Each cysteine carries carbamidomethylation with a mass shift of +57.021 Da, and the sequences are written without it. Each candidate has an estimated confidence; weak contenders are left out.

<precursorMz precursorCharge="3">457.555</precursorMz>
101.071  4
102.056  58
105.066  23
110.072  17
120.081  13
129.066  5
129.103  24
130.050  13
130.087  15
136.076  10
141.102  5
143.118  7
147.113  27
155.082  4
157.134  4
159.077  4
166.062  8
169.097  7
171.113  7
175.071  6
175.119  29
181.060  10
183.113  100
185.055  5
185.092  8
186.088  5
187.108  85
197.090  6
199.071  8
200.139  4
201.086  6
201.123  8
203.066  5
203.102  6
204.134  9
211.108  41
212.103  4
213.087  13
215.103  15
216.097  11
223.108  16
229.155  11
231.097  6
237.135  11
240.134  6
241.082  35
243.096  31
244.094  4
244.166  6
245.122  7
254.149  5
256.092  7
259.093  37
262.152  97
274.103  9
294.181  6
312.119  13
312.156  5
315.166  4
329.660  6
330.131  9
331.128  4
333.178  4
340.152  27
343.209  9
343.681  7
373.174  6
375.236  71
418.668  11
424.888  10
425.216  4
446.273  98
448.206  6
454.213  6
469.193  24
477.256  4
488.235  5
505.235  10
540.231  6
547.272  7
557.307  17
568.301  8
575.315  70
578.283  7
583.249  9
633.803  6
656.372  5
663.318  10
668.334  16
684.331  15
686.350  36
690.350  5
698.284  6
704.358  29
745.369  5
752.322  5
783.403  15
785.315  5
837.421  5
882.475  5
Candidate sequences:
1. SQDSAVVHVDEGK (near certain)
Modifications: none; Elemental formula: C56H91N17O23; Calculated monoisotopic mass: 1369.6474 Da; Intensity explained: 21%; Bonds covered: 11 of 12; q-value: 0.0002; From protein: Pre-rRNA-processing protein TSR1 homolog (SMG6, A0A8V1ANL1); Position in protein: 106-118; Taxon: Gallus gallus; Termini: one end was not made by the enzyme
Annotated peaks: y1 147.11 | y2 204.13 | y3 333.18 | y4 448.21 | y5 547.27 | y6 684.33 | y7 783.40 | y8 882.48 | y9²⁺ 477.26 | y11²⁺ 578.28 | b2 216.10 | b3 331.13 | y1-H2O 129.10 | y1-NH3 130.09 | y2-NH3 187.11 | y3-H2O 315.17 | y12-NH3²⁺ 633.80 | b2-NH3 199.07 | imm(Q) 101.07 | imm(E) 102.06 | imm(H) 110.07

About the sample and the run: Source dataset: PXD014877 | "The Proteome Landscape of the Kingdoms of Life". A survey of the proteomes of about 100 taxonomically diverse organisms from all kingdoms of life (bacteria, archaea, protists, fungi, plants, animals), measured with one standardized workflow using a microstructured chromatography column. Eukaryotic digests were split into 8 high-pH reversed-phase fractions, while prokaryotes were measured as single runs. The data are used to compare proteome composition across species and to train peptide property prediction. Experimental condition: organism: Gallus gallus; fraction: high-pH fraction 7. Peptides were generated by digestion with trypsin. The measurements used Q Exactive as the mass spectrometer and HCD for fragmentation.